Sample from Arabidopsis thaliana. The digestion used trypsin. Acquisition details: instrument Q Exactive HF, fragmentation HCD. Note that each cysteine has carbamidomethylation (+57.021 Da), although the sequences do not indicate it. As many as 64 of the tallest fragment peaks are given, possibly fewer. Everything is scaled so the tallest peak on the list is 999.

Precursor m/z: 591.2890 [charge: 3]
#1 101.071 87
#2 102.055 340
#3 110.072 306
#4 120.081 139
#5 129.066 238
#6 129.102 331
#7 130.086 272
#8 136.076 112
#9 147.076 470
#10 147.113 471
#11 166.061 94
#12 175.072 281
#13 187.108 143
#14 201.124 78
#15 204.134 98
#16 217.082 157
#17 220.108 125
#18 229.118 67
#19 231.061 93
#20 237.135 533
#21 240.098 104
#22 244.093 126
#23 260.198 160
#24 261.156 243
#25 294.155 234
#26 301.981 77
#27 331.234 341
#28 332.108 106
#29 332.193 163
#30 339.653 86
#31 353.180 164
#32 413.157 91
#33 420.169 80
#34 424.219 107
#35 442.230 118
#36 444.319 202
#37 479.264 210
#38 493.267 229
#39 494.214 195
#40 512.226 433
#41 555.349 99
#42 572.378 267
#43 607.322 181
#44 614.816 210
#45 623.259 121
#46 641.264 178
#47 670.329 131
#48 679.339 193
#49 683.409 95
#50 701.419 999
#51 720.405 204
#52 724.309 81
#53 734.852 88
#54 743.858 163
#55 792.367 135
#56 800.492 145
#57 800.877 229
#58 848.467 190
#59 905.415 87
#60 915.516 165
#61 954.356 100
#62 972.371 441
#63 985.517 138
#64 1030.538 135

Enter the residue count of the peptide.
The peptide is 15 residues long.

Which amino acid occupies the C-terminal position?
Lysine, K.

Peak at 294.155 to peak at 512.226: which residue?
A gap of 218.071 fits tryptophan (W) with dioxidation, residue mass 218.069.

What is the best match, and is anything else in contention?
VHGW[Dioxidation]ETDDVEQIAIK
Probability: 90%

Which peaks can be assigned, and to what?
147.113 y1 | 260.198 y2 | 331.234 y3 | 444.319 y4 | 572.378 y5 | 701.419 y6 | 800.492 y7 | 915.516 y8 | 1030.538 y9 | 237.135 b2 | 294.155 b3 | 512.226 b4 | 641.264 b5 | 972.371 b8 | 129.102 y1-H2O | 130.086 y1-NH3 | 555.349 y5-NH3 | 683.409 y6-H2O | 494.214 b4-H2O | 623.259 b5-H2O | 724.309 b6-H2O | 420.169 b7-H2O 2+ | 954.356 b8-H2O | 201.124 internal VE-CO | 217.082 internal TD | 229.118 internal VE | 231.061 internal DD | 332.108 internal TDD | 413.157 internal HGW[Dioxidation] | 442.230 internal EQIA | 101.071 immonium Q | 102.055 immonium E | 110.072 immonium H

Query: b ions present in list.
b2, b3, b4, b5 and b8.

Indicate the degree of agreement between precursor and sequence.
Using the theoretical m/z of 591.2881, one obtains an error of +1.5 ppm.

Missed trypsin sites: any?
Count: 0.

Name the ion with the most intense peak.
The ion at m/z 701.419 is y6, corresponding to the last 6 residues (EQIAIK), charge 1+.